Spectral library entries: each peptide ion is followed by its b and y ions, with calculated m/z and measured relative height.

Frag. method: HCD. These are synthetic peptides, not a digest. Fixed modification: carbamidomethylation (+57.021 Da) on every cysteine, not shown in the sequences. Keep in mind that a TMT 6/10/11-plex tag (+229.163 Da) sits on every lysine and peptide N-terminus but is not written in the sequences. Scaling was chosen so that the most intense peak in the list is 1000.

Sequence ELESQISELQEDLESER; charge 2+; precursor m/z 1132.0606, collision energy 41
(175.119,580) y1
(304.162,80) y2
(359.213,1000) b1
(391.194,440) y3
(472.297,410) b2
(520.236,80) y4
(601.339,580) b3
(633.320,890) y5
(688.371,290) b4
(748.347,130) y6
(816.430,560) b5
(877.390,60) y7
(929.514,160) b6
(1005.448,50) y8
(1016.546,100) b7
(1118.532,110) y9
(1145.589,140) b8
(1334.607,70) y11

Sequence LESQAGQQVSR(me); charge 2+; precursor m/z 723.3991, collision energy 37
(189.135,1000) y1
(276.167,140) y2
(343.254,810) b1
(375.235,110) y3
(472.297,750) b2
(503.294,100) y4
(559.329,300) b3
(631.352,50) y5
(687.387,700) b4
(688.374,450) y6
(758.425,590) b5
(759.411,470) y7
(815.446,490) b6
(887.469,190) y8
(943.505,570) b7
(974.501,680) y9
(1071.563,480) b8
(1103.544,690) y10
(1170.632,160) b9
(1257.664,160) b10

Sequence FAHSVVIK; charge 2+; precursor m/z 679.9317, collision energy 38
(336.687,70) b4^2
(376.276,1000) y1
(377.239,880) b1
(386.221,30) b5^2
(435.755,20) b6^2
(448.276,820) b2
(456.297,50) y6^2
(489.360,630) y2
(491.816,10) y7^2
(585.335,390) b3
(588.428,490) y3
(672.367,390) b4
(687.497,240) y4
(771.435,300) b5
(774.529,380) y5
(870.503,270) b6
(911.588,160) y6
(982.625,110) y7
(983.588,140) b7

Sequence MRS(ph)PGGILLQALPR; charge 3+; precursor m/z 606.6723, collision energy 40
(175.119,710) y1
(259.160,930) b2^2
(272.172,610) y2
(342.659,950) b3^2
(361.211,140) b1
(385.256,170) y3
(419.696,280) b5^2
(448.207,350) b6^2
(456.293,600) y4
(504.749,300) b7^2
(517.312,120) b2
(561.291,370) b8^2
(584.352,790) y5
(617.833,180) b9^2
(681.862,280) b10^2
(697.436,700) y6
(810.520,670) y7
(923.604,150) y8
(980.625,160) y9
(1037.647,130) y10
(1134.699,1000) y11

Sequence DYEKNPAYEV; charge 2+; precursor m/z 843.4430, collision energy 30
(247.129,10) y2
(345.197,220) b1
(410.192,20) y3
(508.260,40) b2
(554.806,560) b5^2
(578.282,80) y5
(603.332,230) b6^2
(637.303,100) b3
(638.851,1000) b7^2
(720.382,600) b8^2
(784.904,580) b9^2
(994.561,30) b4
(1049.583,40) y7
(1108.604,80) b5
(1178.625,10) y8
(1276.694,20) b7
(1341.689,30) y9

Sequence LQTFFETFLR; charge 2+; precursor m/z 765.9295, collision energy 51
(175.119,1000) y1
(288.203,110) y2
(343.254,760) b1
(435.271,80) y3
(471.313,780) b2
(536.319,150) y4
(572.361,690) b3
(665.362,20) y5
(719.429,390) b4
(812.430,30) y6
(866.497,100) b5
(959.499,20) y7
(995.540,60) b6

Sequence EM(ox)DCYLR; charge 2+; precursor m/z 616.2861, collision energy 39
(175.119,1000) y1
(288.203,70) y2
(359.213,260) b1
(437.183,20) y6^2
(451.266,60) y3
(611.297,970) y4
(621.275,180) b3
(726.324,100) y5
(781.306,120) b4
(944.369,80) b5
(1057.453,20) b6

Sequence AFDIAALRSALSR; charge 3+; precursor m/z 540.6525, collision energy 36
(175.119,270) y1
(262.151,30) y2
(301.207,60) b1
(345.206,10) y6^2
(375.235,30) y3
(401.748,20) y7^2
(437.267,10) y8^2
(446.272,50) y4
(448.276,40) b2
(472.785,30) y9^2
(529.327,1000) y10^2
(533.304,190) y5
(544.327,80) b8^2
(563.303,650) b3
(586.841,20) y11^2
(587.843,20) b9^2
(623.361,80) b10^2
(660.375,60) y12^2
(676.387,170) b4
(679.903,120) b11^2
(689.405,10) y6
(723.419,140) b12^2
(747.424,130) b5
(818.461,90) b6
(931.545,20) b7

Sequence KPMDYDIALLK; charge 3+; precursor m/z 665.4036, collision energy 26
(294.218,100) b1^2
(376.276,320) y1
(408.264,30) b3^2
(465.778,760) b4^2
(489.360,390) y2
(547.309,80) b5^2
(587.428,90) b1
(602.444,320) y3
(604.823,1000) b6^2
(661.365,640) b7^2
(673.481,390) y4
(696.883,810) b8^2
(704.391,50) y10^2
(753.426,620) b9^2
(786.565,260) y5
(809.968,240) b10^2
(901.592,50) y6
(1064.655,250) y7
(1208.639,30) b6
(1392.760,10) b8
(1407.776,40) y10

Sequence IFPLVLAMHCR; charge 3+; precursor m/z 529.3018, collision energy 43
(175.119,110) y1
(236.608,80) y3^2
(302.128,40) y4^2
(335.150,110) y2
(337.647,30) y5^2
(343.254,360) b1
(394.189,10) y6^2
(472.209,170) y3
(490.323,1000) b2
(587.375,90) b3
(603.249,150) y4
(674.286,260) y5
(700.460,400) b4
(787.370,190) y6
(799.528,120) b5
(886.439,50) y7
(912.612,10) b6

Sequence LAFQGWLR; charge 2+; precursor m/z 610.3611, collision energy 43
(175.119,1000) y1
(288.203,100) y2
(343.254,520) b1
(414.291,650) b2
(439.238,10) y7^2
(474.282,50) y3
(531.304,120) y4
(561.360,470) b3
(659.362,70) y5
(689.418,330) b4
(746.440,690) b5
(806.431,120) y6
(877.468,310) y7
(932.519,100) b6

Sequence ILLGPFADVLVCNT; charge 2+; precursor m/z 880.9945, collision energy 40
(120.066,10) y1
(234.108,50) y2
(343.254,390) b1
(394.139,60) y3
(456.338,570) b2
(569.422,590) b3
(626.444,1000) b4
(723.497,10) b5
(870.565,170) b6
(941.602,80) b7
(1056.629,830) b8
(1155.698,130) b9
(1268.782,30) b10

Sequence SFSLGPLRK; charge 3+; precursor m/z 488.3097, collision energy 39
(266.692,40) y2^2
(317.202,290) b1
(323.234,20) y3^2
(371.760,110) y4^2
(376.276,780) y1
(400.271,150) y5^2
(456.813,90) y6^2
(464.271,290) b2
(500.329,180) y7^2
(544.327,210) b8^2
(551.303,1000) b3
(573.863,220) y8^2
(664.387,270) b4
(721.408,760) b5
(742.514,20) y4
(799.535,60) y5
(818.461,20) b6
(912.619,20) y6
(931.545,60) b7
(999.651,30) y7

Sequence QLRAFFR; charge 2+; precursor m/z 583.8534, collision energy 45
(175.119,1000) y1
(322.187,110) y2
(349.729,30) b4^2
(358.229,660) b1
(405.243,20) y6^2
(423.263,50) b5^2
(469.256,60) y3
(471.313,270) b2
(540.293,220) y4
(627.414,70) b3
(698.451,30) b4
(809.478,40) y6
(845.519,50) b5